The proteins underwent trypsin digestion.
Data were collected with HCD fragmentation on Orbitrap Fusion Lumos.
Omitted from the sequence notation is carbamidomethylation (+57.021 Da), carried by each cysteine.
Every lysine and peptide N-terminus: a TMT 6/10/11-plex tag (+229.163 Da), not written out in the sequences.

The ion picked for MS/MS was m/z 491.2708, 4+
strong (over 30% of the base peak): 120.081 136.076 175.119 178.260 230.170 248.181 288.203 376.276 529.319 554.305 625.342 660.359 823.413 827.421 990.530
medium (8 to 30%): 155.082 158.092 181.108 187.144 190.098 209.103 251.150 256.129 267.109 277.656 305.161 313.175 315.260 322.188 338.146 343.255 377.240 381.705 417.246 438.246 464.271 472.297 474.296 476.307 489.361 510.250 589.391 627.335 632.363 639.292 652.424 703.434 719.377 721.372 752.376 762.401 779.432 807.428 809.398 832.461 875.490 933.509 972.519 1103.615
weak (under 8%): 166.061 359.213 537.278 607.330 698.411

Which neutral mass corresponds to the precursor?
First m/z − 1.00728, then × 4: 1961.054 Da.

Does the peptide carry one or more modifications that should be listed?
No modifications to list.

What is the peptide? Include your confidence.
PGTLSSLSDLHAHELR
Confidence: confident, 99%

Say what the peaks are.
625.342,y5
230.170,tag ion
660.359,b11-H2O²⁺
175.119,y1
554.305,y4
288.203,y2
381.705,y6²⁺
762.401,y6
158.092,y1-NH3
417.246,y3
277.656,y4²⁺
438.246,y7²⁺
338.146,internal AHE
322.188,internal LHA
875.490,y7
313.175,y5²⁺
607.330,y5-H2O
537.278,y4-NH3

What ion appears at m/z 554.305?
Peak m/z 554.305 -> y4: the last 4 residues (HELR), charge 1+.

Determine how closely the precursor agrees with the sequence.
From the calculated m/z, 491.2706, an error of +0.4 ppm follows.

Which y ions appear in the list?
y1, y2, y3, y4, y5, y6 and y7.

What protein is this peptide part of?
Hemoglobin subunit alpha (I79_020457, G3IA41), residues 78 to 93 (other genes whose proteins hold it: 1).